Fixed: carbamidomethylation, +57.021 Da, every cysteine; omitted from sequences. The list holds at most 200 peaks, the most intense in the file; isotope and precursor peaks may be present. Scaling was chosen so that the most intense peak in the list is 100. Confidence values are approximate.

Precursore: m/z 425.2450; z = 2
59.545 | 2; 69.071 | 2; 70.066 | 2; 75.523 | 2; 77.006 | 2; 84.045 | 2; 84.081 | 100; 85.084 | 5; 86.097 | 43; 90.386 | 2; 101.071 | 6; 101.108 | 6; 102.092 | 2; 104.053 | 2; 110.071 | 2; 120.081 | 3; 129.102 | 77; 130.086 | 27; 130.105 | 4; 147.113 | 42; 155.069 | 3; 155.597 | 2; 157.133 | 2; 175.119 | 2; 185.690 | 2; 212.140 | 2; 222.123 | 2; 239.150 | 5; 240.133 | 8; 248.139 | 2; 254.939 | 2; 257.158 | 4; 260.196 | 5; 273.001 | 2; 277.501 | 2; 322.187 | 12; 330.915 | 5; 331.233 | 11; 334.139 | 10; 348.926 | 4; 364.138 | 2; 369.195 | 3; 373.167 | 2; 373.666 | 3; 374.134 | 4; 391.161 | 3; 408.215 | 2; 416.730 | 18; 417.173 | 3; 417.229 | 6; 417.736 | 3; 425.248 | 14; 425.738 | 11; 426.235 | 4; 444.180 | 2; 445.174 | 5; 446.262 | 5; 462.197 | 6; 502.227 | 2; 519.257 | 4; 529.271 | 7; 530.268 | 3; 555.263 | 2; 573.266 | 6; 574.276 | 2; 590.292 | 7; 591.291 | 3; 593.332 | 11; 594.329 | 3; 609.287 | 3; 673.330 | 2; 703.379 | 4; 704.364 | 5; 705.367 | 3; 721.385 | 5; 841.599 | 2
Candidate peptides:
- KQFDAIK (confident)
Intensity explained: 76%; Bonds covered: 6 of 6; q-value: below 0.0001; Protein match: Pyruvate dehydrogenase E1 component subunit alpha (BATR1942_05060, A0ABN3Z841); Residues the ladder does not order: none
Peaks accounted for:
- imm. Q-17, 84.045
- imm. K-17, 84.081
- imm. K-17 isotope, 85.084
- imm. L/I, 86.097
- imm. Q, 101.071
- a1, 101.108
- imm. F, 120.081
- y1-18, 129.102
- y1-17, 130.086
- y1-18 isotope, 130.105
- y1, 147.113
- b2-18, 239.150
- b2-17, 240.133
- b2, 257.158
- y2, 260.196
- y3, 331.233
- internal-FDA, 334.139
- internal-QFD, 391.161
- precursor-17^2+, 416.730
- precursor-17^2+ isotope, 417.229
- y4, 446.262
- internal-QFDA, 462.197
- b4-17, 502.227
- b4, 519.257
- b5-17, 573.266
- b5, 590.292
- b5 isotope, 591.291
- y5, 593.332
- b6, 703.379
- y6-17, 704.364
- y6-17 isotope, 705.367
- y6, 721.385

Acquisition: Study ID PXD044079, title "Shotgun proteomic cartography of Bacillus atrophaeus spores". The sample originates from Bacillus atrophaeus ATCC 9372. Sample conditions: strain: ATCC 9372; material: spores; extract: SDS-PAGE single band, trypsin digest. Proteins were cut into peptides with trypsin. For these measurements the instrument was Q Exactive HF.